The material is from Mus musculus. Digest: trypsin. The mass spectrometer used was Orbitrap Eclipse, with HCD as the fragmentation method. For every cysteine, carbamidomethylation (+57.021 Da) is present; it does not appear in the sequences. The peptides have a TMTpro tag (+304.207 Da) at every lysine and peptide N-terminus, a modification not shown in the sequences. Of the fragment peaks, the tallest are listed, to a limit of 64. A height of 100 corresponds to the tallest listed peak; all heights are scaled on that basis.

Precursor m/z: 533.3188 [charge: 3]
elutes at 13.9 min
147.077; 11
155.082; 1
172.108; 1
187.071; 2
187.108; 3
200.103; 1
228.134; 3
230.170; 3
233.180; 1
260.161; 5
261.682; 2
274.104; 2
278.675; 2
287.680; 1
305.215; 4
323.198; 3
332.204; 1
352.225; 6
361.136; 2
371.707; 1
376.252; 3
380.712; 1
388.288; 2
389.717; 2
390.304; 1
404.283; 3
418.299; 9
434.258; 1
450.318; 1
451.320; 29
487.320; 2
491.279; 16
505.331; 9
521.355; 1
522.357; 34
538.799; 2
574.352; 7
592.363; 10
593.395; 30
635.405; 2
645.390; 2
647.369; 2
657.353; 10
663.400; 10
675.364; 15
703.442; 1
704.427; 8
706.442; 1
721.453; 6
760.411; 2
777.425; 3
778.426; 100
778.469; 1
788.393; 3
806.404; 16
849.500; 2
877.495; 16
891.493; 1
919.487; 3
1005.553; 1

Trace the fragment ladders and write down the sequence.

The 3+ precursor ion, m/z 533.3188, has neutral mass 1596.935 Da.

Series: y; read from: C-terminus; start: water plus a proton (19.018):
y1 451.320: +432.302 = K(+304.21)
y2 522.357: +71.037 = A
y3 593.395: +71.038 = A
y4 721.453: +128.058 = Q
Spacing between the final y ion and MH+: 876.49 = an unread stretch

The b series goes from the N-terminus, and its starting value is a proton (1.007):
b1 418.299: +417.292 = L/I with the terminal +304.21
b2 505.331: +87.032 = S
b3 592.363: +87.032 = S
b4 663.400: +71.037 = A
b5 778.426: +115.026 = D
b6 877.495: +99.069 = V
b7 1005.553: +128.058 = Q
From the last b ion to the whole peptide (MH+ - H2O): 574.38 = an unread stretch

For the matched peptide, LSSADVQAAK, the calculated mass is 1596.933 Da. These steps cannot tell L from I.

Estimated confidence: 99%
Peak identities: [(778.426, "b5"), (522.357, "y2"), (593.395, "y3"), (451.320, "y1"), (877.495, "b6"), (592.363, "b3"), (663.400, "b4"), (418.299, "b1"), (505.331, "b2"), (704.427, "y4-NH3"), (574.352, "b3-H2O"), (721.453, "y4"), (305.215, "tag ion"), (228.134, "internal-VQ"), (274.104, "internal-SAD"), (849.500, "a6"), (487.320, "b2-H2O"), (538.799, "y8-NH3^2"), (261.682, "y2^2"), (760.411, "b5-H2O"), (187.071, "internal-AD"), (635.405, "a4"), (645.390, "b4-H2O"), (361.136, "internal-SSAD"), (390.304, "a1"), (703.442, "y4-H2O"), (1005.553, "b7"), (200.103, "internal-QA"), (172.108, "internal-QA-CO")]